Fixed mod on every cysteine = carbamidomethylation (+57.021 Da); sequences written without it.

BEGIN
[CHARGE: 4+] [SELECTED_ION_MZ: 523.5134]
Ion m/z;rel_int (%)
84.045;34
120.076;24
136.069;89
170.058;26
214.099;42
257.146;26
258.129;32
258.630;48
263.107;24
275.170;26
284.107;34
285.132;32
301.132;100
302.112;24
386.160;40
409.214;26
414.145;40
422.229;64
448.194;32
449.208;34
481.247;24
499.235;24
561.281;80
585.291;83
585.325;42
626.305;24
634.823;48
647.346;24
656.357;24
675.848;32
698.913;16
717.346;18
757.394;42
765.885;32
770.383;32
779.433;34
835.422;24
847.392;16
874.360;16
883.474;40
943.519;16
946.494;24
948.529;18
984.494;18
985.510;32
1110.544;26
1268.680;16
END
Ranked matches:
* WNFIYVFHTLGQYFQK 99%
Monoisotopic mass: 2090.0414 Da
Precursor error: -8.1 ppm
Bonds covered: 8 of 15
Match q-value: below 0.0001
Protein match: Transmembrane glycoprotein NMB (GPNMB, Q14956)
Protein positions: 171-186
Species: Homo sapiens
Stretches of unproven order: W1-N2, Y5-V6, F7-T9, G11-Y13, Q15-K16
Assigned peaks:
mz,ion
275.17,y2
770.38,y6
883.47,y7
634.82,y10²⁺
765.89,y12²⁺
301.13,b2
448.19,b3
561.28,b4
835.42,b13²⁺
626.31,y10-NH3²⁺
675.85,y11-NH3²⁺
284.11,b2-NH3
84.05,imm. Q-NH3

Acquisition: Species: Homo sapiens. Deep one-shot shotgun proteome profiling of an adult human dermal fibroblast cell line using a two-meter monolithic silica C18 capillary column without prefractionation. Triplicate measurements were merged to build a customised protein database for a project on iPS cells. The proteins were cleaved with trypsin. Analysis was carried out on TripleTOF 5600.